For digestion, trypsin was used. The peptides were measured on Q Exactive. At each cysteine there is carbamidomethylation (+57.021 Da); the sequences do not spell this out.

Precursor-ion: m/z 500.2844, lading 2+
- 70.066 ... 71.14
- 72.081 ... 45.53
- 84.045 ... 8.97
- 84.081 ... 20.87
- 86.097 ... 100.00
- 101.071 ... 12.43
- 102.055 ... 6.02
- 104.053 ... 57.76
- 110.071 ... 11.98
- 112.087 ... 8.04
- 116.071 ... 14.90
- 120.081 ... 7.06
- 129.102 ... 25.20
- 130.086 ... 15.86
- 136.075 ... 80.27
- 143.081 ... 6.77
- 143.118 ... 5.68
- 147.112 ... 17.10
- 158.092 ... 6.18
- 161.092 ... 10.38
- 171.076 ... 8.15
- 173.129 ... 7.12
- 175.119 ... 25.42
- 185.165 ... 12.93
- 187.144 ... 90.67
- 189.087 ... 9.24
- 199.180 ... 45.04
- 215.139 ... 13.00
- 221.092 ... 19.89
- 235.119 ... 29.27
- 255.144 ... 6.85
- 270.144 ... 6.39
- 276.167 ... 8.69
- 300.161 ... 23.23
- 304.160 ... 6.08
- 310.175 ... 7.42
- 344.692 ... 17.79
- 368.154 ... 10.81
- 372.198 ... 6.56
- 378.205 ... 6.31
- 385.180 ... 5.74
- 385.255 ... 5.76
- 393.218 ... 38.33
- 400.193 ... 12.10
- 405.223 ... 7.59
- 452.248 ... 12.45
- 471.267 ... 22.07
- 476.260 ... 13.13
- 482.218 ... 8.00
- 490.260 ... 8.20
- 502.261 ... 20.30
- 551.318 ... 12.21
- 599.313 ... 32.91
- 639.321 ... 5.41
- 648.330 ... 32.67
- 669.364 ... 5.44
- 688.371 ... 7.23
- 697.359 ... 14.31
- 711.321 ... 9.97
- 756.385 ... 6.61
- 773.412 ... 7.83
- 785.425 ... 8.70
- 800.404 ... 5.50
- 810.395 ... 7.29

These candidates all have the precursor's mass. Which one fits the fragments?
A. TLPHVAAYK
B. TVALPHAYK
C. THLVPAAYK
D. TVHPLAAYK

Pick A, TLPHVAAYK.

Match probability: 99%
Peak annotations: 70.07 is P immonium; 72.08 is V immonium; 84.08 is K-17 immonium; 86.10 is L/I immonium; 110.07 is H immonium; 129.10 is y1-18; 130.09 is y1-17; 136.08 is Y immonium; 143.08 is internal AA; 147.11 is y1; 187.14 is a2; 215.14 is b2; 235.12 is internal PH; 310.18 is y2; 344.69 is y6^2+; 393.22 is y7^2+; 405.22 is internal PHVA; 452.25 is y4; 476.26 is internal PHVAA; 551.32 is y5; 639.32 is internal PHVAAY; 688.37 is y6; 785.43 is y7